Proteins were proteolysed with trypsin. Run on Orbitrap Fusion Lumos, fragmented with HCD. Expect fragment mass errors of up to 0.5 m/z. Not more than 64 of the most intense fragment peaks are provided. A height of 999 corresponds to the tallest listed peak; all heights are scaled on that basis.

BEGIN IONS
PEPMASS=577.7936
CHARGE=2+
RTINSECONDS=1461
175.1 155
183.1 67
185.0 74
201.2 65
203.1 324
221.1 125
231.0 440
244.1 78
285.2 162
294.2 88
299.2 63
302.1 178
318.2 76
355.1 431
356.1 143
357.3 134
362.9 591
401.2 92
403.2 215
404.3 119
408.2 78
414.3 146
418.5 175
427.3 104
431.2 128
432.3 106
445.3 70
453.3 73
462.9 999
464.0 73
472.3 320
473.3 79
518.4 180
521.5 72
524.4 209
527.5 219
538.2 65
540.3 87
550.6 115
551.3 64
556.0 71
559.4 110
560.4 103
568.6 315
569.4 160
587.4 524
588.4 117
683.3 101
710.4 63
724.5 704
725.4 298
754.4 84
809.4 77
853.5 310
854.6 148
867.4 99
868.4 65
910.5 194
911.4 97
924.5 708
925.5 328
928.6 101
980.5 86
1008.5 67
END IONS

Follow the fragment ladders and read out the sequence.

The precursor is at m/z 577.7936, its charge is 2+, and its neutral mass is 1153.573 Da.

From a start of water plus a proton (19.018), the y ions read from the C-terminal end:
y1 175.1: +156.1 = R
y3 401.2: +226.1 = a mass that would fit E + P, or L/I + L/I
y4 472.3: +71.1 = A
y5 587.4: +115.1 = D
y6 724.5: +137.1 = H
y7 853.5: +129.0 = E
y8 924.5: +71.0 = A
Remaining mass between the last y ion and MH+: 230.1 = a mass that would fit D + D, or E + T, or M + V

b ladder (N-terminus first), start = proton (1.007):
b2 231.0: +230.0 = a mass that would fit D + D, or E + T, or M + V
b3 302.1: +71.1 = A
b4 431.2: +129.1 = E
b6 683.3: +252.1 = a mass that would fit D + H
b7 754.4: +71.1 = A
b8 867.4: +113.0 = L/I
b9 980.5: +113.1 = L/I
What remains between the final b ion and the whole peptide (MH+, less water)? 156.1 = R

Combined: [gap 230.0]AEHDALLR. These steps give only the mass of each gap. L = Leu or Ile.

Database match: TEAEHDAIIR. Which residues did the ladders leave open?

Gap 230.0 -> TE (230.090)
Its calculated mass is 1153.573 Da, and the precursor gives 1153.573.

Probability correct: 0.99
Peaks accounted for: {"175.1": "y1 +R", "401.2": "y3 +II", "472.3": "y4 +A", "587.4": "y5 +D", "294.2": "y5++", "724.5": "y6 +H", "362.9": "y6++", "853.5": "y7 +E", "427.3": "y7++", "924.5": "y8 +A", "462.9": "y8++", "527.5": "y9++ +E", "231.0": "b2 +TE", "302.1": "b3 +A", "431.2": "b4 +E", "683.3": "b6 +HD", "754.4": "b7 +A", "867.4": "b8 +I", "980.5": "b9 +I", "551.3": "b5-NH3", "203.1": "a2", "403.2": "a4", "540.3": "a5", "568.6": "precursor-H2O++", "473.3": "y4 isotope", "588.4": "y5 isotope", "725.4": "y6 isotope", "854.6": "y7 isotope", "868.4": "b8 isotope", "925.5": "y8 isotope"}